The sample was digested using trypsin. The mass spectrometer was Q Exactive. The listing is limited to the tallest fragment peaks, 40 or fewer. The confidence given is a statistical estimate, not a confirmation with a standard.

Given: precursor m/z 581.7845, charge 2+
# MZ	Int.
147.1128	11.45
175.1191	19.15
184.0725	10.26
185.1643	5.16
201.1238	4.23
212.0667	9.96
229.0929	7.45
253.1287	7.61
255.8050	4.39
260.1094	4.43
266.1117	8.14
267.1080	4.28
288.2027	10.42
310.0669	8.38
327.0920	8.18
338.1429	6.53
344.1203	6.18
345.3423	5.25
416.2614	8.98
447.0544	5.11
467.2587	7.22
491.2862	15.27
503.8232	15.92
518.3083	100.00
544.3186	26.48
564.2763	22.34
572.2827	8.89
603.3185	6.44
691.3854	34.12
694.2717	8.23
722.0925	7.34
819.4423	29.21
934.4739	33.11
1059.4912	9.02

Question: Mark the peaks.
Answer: y(1) +R = 175.1191, y(2) +L = 288.2027, y(3) +Q = 416.2614, y(4) +Q = 544.3186, y(5) +F = 691.3854, y(6) +Q = 819.4423, y(7) +D = 934.4739, b(2) +NN = 229.0929, b(3) +D = 344.1203, b(2)-NH3 = 212.0667, b(3)-NH3 = 327.0920

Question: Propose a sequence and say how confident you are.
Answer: NNDQFQQLR [0.99]

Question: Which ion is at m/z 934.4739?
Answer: The signal at m/z 934.4739 is annotated y(7): the last 7 residues (DQFQQLR), charge 1+.